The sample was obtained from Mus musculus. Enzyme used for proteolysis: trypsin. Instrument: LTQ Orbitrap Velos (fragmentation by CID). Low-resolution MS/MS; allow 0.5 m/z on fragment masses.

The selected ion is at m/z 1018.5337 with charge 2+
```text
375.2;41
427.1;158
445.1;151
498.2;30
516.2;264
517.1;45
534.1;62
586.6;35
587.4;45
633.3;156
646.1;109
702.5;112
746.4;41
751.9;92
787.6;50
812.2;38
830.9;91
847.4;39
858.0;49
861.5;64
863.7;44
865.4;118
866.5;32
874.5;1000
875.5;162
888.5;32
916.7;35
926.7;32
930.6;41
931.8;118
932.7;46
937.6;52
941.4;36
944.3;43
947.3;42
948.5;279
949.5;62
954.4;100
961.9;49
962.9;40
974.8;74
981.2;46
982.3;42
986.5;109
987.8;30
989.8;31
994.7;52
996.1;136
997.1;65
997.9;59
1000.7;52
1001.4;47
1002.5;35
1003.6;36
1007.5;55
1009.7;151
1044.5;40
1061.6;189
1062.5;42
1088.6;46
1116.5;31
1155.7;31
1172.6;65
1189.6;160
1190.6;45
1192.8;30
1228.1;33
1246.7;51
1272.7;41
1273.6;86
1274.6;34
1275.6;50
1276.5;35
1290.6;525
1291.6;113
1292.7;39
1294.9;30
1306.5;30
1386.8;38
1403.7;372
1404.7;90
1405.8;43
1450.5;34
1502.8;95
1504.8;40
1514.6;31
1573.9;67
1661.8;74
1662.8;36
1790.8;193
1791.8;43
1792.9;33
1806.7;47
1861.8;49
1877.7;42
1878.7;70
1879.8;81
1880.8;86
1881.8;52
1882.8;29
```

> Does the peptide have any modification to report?
Yes. Modification(s): acetylation on the N-terminus and a TMT 6/10/11-plex tag on K12.

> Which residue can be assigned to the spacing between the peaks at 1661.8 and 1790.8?
The step is 129.0; glutamate (E) has residue mass 129.0 and matches it.

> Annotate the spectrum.
375.2 is y3+ +EAR; 861.5 is y5+ +K[TMT6plex]E; 948.5 is y6+ +S; 1061.6 is y7+ +I; 1189.6 is y8+ +Q; 1290.6 is y9+ +T; 646.1 is y9++; 1403.7 is y10+ +I; 702.5 is y10++; 1502.8 is y11+ +V; 751.9 is y11++; 1573.9 is y12+ +A; 830.9 is y13++ +S; 874.5 is y14++ +S; 534.1 is b5+; 633.3 is b6+ +V; 746.4 is b7+ +I; 847.4 is b8+ +T; 1088.6 is b10+ +QI; 1661.8 is b13+ +SK[TMT6plex]E; 1790.8 is b14+ +E; 1861.8 is b15+ +A; 1044.5 is y7-NH3+; 1172.6 is y8-NH3+; 1272.7 is y9-H2O+; 1273.6 is y9-NH3+; 865.4 is y14-H2O++; 445.1 is b4-H2O+; 516.2 is b5-H2O+; 947.3 is a9+; 1504.8 is a12+; 931.8 is y15++ or b15++; 1009.7 is p-H2O++; 949.5 is y6+ 13C; 1062.5 is y7+ 13C; 1190.6 is y8+ 13C; 1274.6 is y9-NH3+ 13C; 1291.6 is y9+ 13C; 1404.7 is y10+ 13C; 1662.8 is b13+ 13C; 1791.8 is b14+ 13C

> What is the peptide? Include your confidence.
[Acetyl]-MDSSAVITQISK[TMT6plex]EEAR
P(correct): 0.99

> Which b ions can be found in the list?
b5, b6, b7, b8, b10, b13, b14 and b15.

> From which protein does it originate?
Carboxy-terminal domain RNA polymerase II polypeptide A small phosphatase 1 (Ctdsp1, P58466), residues 1 to 16.

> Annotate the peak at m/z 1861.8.
The peak at m/z 1861.8 comes from b15+, that is, the first 15 residues (MDSSAVITQISKEEA), charge 1+.

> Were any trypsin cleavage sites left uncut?
1 missed, following K12.